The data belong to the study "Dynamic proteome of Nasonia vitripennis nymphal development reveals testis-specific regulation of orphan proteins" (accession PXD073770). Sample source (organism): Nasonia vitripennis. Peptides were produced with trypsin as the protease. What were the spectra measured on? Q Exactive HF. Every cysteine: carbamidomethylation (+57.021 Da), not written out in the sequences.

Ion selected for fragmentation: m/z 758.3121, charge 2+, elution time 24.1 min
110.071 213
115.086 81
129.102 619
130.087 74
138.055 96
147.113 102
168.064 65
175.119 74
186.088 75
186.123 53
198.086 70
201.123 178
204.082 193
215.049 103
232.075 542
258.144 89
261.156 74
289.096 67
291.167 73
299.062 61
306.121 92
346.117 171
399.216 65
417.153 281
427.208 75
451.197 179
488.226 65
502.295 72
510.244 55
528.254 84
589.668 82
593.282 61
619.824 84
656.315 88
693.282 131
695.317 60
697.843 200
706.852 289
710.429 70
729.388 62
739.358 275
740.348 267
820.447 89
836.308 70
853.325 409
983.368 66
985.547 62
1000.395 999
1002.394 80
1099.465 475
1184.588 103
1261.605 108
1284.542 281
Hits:
  ACGQVFCNQCSGK - 0.99
Modifications: only the fixed ones; Formula: C59H94N20O21S3; Calculated monoisotopic mass: 1514.6065 Da; Error: +2.1 ppm; Cleavages seen: 8 of 12; Order not shown by the fragments: A1-C2, C7-Q9, S11-G12
Assigned peaks: y1-H2O 129.10; y1-NH3 130.09; y1 147.11; GQ internal 186.09; y2-H2O 186.12; a2 204.08; b2 232.08; b3 289.10; y3 291.17; CGQ internal 346.12; b4 417.15; y4 451.20; y7-NH3 836.31; y7 853.33; y8-NH3 983.37; y8 1000.40; y9 1099.47; y11 1284.54